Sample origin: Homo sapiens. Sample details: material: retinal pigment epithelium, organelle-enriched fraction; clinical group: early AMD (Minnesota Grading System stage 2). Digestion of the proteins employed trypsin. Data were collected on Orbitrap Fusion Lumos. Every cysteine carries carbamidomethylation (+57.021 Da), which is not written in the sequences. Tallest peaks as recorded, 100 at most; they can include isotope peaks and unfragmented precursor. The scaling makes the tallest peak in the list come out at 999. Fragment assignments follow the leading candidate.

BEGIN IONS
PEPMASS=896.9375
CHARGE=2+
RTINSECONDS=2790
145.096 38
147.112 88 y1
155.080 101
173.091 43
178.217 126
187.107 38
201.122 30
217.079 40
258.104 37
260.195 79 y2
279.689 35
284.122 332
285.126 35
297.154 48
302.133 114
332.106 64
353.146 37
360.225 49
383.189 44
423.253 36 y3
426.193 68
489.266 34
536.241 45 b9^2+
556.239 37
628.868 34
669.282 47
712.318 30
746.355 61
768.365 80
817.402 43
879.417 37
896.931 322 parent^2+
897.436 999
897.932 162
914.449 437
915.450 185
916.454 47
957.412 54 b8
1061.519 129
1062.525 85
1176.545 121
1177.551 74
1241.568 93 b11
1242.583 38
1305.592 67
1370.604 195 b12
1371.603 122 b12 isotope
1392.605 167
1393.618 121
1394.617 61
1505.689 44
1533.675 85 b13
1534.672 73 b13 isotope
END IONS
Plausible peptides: {"IEQEARDDNVAEYLK": "90%"}
Modifications: none; Monoisotopic mass: 1791.8639 Da; Precursor error: -1.9 ppm; Intensity explained: 21%; Bond coverage: 6 of 14; Stretches of unproven order: I1-D8, V10-A11
Likely also present: ATEVSEDFPAQEENVK, charge 2, m/z 896.91; its peaks: b2 173.091, b3 302.133, y4 489.266, y7 817.402, y8 914.449, y9 1061.519, y10 1176.545, y11 1305.592